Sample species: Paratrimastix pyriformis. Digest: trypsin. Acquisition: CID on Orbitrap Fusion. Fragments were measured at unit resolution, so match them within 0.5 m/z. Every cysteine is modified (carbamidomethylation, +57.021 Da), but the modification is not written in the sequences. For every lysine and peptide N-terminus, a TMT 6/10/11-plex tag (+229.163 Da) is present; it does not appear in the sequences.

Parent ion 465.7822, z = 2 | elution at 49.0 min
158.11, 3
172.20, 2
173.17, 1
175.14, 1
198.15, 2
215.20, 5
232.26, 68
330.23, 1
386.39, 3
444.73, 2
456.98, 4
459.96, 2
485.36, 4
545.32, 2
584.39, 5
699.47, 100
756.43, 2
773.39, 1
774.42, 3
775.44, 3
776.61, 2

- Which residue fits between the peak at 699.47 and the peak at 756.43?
  The gap amounts to 56.96; the matching residue is glycine (G) at residue mass 57.02.

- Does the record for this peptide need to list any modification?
  Modifications to report: none.

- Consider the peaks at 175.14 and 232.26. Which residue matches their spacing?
  That is a gap of 57.12, so it matches glycine (G) (residue mass 57.02).

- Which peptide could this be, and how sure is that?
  {"GVVVDGR": "99%"}

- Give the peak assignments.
  158.11: y1-NH3; 175.14: y1; 232.26: y2; 386.39: b2; 456.98: precursor-H2O++; 485.36: b3; 584.39: b4; 699.47: b5; 756.43: b6

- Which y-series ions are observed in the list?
  y1 and y2.

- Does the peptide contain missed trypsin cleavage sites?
  No, none.

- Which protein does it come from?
  Flavo-diiron protein FprA1 (PAPYR_9608, A0ABQ8UF57), residues 1194 to 1200.

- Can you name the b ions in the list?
  b2, b3, b4, b5 and b6.